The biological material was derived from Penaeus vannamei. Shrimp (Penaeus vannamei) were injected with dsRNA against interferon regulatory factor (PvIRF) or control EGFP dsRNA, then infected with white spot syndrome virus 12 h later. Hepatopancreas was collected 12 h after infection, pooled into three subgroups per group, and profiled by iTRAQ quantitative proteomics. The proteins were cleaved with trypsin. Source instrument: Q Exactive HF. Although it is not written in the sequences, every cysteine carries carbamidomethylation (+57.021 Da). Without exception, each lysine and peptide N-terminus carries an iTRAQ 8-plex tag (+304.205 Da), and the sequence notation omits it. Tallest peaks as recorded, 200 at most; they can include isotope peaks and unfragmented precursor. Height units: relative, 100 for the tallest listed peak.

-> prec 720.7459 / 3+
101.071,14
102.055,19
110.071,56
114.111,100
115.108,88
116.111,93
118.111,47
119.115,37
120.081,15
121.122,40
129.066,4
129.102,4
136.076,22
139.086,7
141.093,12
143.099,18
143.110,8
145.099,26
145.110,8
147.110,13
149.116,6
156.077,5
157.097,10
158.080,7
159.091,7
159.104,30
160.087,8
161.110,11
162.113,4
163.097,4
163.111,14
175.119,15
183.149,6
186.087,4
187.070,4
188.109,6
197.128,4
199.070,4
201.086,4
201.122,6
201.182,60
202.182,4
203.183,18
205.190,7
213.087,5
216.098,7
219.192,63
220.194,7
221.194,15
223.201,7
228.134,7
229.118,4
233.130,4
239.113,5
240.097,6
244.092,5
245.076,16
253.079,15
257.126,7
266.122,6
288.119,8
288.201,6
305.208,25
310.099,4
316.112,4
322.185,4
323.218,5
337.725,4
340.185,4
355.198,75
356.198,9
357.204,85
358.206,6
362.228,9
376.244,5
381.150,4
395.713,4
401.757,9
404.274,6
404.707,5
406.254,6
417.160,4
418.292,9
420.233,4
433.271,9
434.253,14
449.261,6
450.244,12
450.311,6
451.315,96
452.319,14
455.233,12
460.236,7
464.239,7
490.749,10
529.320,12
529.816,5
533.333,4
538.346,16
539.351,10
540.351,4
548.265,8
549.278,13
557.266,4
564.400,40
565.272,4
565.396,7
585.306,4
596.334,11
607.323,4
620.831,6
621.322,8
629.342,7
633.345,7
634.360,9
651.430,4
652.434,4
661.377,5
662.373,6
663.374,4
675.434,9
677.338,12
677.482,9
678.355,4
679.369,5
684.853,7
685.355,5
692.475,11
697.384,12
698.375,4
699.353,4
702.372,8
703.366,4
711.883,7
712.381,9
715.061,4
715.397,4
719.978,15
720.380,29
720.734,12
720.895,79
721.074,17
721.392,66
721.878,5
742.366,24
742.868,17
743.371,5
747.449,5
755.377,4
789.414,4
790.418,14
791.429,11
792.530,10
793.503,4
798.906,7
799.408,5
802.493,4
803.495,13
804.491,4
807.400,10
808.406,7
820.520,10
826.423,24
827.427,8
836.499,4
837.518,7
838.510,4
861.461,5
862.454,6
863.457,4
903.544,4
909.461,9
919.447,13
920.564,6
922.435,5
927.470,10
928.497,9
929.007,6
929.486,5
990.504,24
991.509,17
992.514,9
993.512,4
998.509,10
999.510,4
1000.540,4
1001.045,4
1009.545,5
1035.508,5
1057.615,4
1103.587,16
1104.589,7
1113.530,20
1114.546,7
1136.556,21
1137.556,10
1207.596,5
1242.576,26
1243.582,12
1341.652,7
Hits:
#1 EDQIEALHQDLIK, 99%
PTMs: only the fixed ones
Formula: C81[13C]14H158N24[15N]2O30
Precursor mass error: +5.1 ppm
Matched intensity: 37%
Bond coverage: 11 of 12
Protein: Centrosomin-like protein (C7M84_002861, A0A423TPQ1)
Position in protein: 265-277
Precursor neutral mass: 2159.216 Da
Peaks accounted for:
Q immonium	101.07
E immonium	102.06
H immonium	110.07
tag reporter	114.11
tag reporter	115.11
tag reporter	116.11
tag reporter	118.11
tag reporter	119.12
tag reporter	121.12
intact tag	305.21
internal ALH	322.19
internal HQD	381.15
a1	406.25
b1	434.25
internal ALHQ	450.24
y1	451.32
y1 13C	452.32
y6++	529.32
b2	549.28
y2	564.40
b8++	620.83
b3	677.34
y3	677.48
b9++	684.85
b9++ 13C	685.36
prec-NH3+++	715.06
prec-NH3+++ 13C	715.40
prec+++	720.73
prec+++ 13C	721.07
b10++	742.37
b10++ 13C	742.87
b10++ 13C2	743.37
b4	790.42
b11++	798.91
b11++ 13C	799.41
y5-NH3	903.54
y5	920.56
b6	990.50
b6 13C	991.51
b6 13C2	992.51
b6 13C3	993.51
y6	1057.62
b7	1103.59
b7 13C	1104.59